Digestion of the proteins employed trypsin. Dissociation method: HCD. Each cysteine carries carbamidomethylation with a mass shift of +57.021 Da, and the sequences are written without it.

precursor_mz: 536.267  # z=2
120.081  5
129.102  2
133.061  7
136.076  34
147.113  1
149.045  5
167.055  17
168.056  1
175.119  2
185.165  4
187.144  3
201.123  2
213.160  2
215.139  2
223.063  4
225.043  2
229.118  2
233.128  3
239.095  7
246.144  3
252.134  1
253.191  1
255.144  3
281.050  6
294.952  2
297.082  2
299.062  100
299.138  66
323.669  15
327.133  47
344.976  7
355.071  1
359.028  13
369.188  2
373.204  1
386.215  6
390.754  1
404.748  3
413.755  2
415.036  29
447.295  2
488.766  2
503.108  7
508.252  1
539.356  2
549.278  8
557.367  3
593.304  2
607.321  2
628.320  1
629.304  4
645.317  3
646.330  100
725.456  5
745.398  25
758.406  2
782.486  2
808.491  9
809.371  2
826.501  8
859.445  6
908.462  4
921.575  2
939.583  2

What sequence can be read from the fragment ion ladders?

A precursor at m/z 536.267 with charge 2+ means a neutral mass of 1070.519 Da.

The y ladder begins at 19.018 (water plus a proton) and is read from the C-terminus:
y1 175.119: +156.101 = R
y? 386.215: +211.096 = a gap (could be N + P, in either order)
y? 549.278: +163.063 = Y
y? 646.330: +97.052 = P
y? 745.398: +99.068 = V
y? 908.462: +163.064 = Y
Step from the last y ion to MH+: 163.06 = Y

The steps fix YYVPY<211.096>R, where a mass stands for residues that they leave open.

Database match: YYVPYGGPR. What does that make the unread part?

GGP weighs 211.096, for the gap of 211.096.
Whole peptide: calculated 1070.519 Da, measured 1070.519.

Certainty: near certain, 99%
Fragment annotation: 646.330 [y6], 299.138 [a2], 327.133 [b2], 136.076 [immonium Y], 745.398 [y7], 323.669 [y6^2], 549.278 [y5], 386.215 [y4], 629.304 [y6-17], 908.462 [y8], 255.144 [y2-17], 369.188 [y4-17], 175.119 [y1], 373.204 [y7^2]